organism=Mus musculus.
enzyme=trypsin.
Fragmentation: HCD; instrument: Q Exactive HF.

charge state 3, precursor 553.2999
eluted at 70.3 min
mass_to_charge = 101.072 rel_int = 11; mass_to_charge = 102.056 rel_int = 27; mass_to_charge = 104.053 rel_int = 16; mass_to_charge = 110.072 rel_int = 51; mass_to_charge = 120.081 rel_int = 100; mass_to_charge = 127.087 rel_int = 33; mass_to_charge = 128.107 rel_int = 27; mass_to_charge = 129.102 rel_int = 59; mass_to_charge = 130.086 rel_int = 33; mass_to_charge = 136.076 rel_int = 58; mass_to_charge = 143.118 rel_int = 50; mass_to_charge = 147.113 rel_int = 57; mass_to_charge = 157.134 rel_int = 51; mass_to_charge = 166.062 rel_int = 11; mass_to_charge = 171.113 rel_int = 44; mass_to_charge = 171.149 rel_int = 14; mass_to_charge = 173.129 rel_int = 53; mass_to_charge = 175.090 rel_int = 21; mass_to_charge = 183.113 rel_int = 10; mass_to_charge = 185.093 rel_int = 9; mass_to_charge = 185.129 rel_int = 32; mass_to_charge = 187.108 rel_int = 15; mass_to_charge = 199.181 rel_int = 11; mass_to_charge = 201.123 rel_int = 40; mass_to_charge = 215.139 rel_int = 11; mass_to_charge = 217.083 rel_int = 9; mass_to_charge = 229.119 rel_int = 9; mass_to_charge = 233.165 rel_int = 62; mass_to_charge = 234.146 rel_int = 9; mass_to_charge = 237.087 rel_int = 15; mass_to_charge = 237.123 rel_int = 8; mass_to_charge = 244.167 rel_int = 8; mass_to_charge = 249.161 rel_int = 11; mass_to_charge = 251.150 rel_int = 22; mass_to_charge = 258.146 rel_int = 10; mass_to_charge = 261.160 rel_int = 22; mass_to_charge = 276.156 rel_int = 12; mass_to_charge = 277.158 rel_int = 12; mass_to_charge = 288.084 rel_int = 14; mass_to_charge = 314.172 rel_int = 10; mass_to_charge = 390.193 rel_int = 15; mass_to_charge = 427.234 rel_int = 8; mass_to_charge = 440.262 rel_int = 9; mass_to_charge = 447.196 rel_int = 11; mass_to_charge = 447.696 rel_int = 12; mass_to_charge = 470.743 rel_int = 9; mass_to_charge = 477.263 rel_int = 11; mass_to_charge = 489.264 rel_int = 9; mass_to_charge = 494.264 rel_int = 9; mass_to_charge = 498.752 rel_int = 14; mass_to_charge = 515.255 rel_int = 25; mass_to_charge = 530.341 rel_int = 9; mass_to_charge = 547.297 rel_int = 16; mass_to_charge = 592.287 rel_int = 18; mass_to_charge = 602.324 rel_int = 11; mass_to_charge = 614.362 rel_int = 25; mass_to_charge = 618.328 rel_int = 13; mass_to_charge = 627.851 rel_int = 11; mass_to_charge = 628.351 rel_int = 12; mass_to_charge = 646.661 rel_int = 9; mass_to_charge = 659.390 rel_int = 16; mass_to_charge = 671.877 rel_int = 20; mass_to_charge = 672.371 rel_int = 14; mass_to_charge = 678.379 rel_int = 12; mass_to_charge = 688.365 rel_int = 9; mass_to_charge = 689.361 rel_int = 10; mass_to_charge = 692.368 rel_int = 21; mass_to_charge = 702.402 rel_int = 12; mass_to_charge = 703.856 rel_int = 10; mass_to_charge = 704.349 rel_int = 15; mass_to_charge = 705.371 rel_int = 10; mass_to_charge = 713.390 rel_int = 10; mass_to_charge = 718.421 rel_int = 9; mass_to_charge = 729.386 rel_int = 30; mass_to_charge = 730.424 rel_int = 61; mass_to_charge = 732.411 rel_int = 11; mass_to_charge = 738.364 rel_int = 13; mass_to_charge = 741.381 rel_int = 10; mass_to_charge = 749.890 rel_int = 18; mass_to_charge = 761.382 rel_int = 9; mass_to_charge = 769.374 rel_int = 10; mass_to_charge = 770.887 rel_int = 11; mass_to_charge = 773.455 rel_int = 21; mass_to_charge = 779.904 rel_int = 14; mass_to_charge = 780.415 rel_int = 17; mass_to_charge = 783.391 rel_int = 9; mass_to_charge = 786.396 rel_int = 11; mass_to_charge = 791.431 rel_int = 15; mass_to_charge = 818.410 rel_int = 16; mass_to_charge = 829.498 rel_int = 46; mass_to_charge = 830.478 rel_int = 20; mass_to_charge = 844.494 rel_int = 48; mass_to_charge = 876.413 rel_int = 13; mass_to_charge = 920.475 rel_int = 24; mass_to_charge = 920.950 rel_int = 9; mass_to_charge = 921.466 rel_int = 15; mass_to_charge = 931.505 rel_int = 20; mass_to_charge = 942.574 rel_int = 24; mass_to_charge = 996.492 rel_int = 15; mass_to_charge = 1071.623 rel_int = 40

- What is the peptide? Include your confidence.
  VTDDGVELVAENLRK - 99%

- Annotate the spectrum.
  147.113 -> y1, 530.341 -> y4, 659.390 -> y5, 730.424 -> y6, 829.498 -> y7, 942.574 -> y8, 1071.623 -> y9, 614.362 -> y11²⁺, 671.877 -> y12²⁺, 729.386 -> y13²⁺, 779.904 -> y14²⁺, 201.123 -> b2, 129.102 -> y1-H2O, 130.086 -> y1-NH3, 713.390 -> y6-NH3, 183.113 -> b2-H2O, 173.129 -> a2, 547.297 -> prec-H2O³⁺, 288.084 -> internal DDG, 102.056 -> imm E

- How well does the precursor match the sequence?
  By calculation the m/z is 553.2967, which means an error of +5.8 ppm.